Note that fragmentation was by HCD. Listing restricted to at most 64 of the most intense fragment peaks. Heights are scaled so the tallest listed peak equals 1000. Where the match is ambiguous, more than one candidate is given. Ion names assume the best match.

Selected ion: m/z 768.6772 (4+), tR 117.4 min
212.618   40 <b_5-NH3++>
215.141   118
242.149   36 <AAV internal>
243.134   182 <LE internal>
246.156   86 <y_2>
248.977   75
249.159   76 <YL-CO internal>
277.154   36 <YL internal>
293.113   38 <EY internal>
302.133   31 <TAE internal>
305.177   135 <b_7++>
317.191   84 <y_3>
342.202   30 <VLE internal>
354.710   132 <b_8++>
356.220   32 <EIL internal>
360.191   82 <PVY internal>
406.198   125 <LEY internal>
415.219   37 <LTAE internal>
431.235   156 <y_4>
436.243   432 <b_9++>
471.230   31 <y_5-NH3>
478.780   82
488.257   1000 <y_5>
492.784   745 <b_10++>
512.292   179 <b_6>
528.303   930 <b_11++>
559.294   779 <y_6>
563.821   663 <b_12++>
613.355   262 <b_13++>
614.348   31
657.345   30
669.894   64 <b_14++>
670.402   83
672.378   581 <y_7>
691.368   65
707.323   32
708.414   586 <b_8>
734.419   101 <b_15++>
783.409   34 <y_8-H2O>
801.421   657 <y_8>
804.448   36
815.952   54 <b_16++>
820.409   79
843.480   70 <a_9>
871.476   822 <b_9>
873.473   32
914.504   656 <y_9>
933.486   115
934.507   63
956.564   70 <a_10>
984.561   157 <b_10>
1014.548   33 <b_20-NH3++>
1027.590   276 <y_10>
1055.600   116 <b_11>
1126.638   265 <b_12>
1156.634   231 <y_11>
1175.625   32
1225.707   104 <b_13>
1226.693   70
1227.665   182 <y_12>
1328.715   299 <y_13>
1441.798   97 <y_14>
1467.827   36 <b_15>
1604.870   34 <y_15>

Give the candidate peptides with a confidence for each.
RVGAGAPVYLAAVLEYLTAEILELAGNAAR
ID confidence: secure

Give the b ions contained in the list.
b6, b7, b8, b9, b10, b11, b12, b13, b14, b15 and b16.